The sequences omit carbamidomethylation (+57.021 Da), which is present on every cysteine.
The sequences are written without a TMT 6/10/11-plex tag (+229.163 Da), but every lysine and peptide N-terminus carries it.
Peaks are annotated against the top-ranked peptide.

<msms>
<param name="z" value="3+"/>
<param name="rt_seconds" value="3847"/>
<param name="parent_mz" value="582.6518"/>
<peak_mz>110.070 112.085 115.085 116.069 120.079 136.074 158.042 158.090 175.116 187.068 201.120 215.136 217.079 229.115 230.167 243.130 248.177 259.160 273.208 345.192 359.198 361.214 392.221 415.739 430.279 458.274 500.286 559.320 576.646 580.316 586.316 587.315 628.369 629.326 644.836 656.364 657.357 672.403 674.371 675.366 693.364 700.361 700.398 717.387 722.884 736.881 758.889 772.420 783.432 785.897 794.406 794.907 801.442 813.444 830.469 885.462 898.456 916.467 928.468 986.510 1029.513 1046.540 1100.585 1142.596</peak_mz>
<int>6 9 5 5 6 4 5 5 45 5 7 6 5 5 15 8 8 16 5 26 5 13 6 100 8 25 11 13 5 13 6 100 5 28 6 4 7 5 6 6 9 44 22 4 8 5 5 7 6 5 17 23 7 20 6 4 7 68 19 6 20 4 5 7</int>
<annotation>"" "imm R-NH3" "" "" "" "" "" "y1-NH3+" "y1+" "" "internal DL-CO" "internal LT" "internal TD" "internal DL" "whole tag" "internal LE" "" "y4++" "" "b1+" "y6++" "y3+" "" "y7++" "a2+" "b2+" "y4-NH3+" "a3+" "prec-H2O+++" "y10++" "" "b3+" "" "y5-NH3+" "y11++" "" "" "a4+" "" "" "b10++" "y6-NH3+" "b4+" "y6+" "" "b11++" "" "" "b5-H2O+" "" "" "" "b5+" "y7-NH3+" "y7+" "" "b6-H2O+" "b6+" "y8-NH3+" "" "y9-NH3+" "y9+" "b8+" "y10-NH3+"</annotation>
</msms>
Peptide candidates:
  DLELTDLAERSVR (99%)
Elemental formula: C71[13C]4H129N20[15N]O26; Error: -10.7 ppm; Share of listed intensity explained: 82%; Cleavages seen: 12 of 12; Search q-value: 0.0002; From protein: Neurofascin (Nfasc, Q810U3); Position in protein: 633-645; Precursor neutral mass: 1744.934 Da; Residues the ladder does not order: none

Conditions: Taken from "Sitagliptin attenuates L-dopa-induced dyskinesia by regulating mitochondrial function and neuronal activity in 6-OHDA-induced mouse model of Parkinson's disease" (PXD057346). The biological source of the sample is Mus musculus. Striatal proteins digested on S-Trap with trypsin/LysC, TMT 11-plex labelled, pooled, high-pH reversed-phase fractionated into 24 fractions; nanoLC on C18 with Orbitrap Exploris 240 plus FAIMS Pro (CV -45/-60), HCD MS/MS. Recorded for this sample: run type: fraction series; material: striatum; mixed conditions: vehicle + L-dopa and sitagliptin + L-dopa; fraction: fraction 09. Enzyme: trypsin. Mass spectrometer Orbitrap Exploris 240, fragmentation HCD.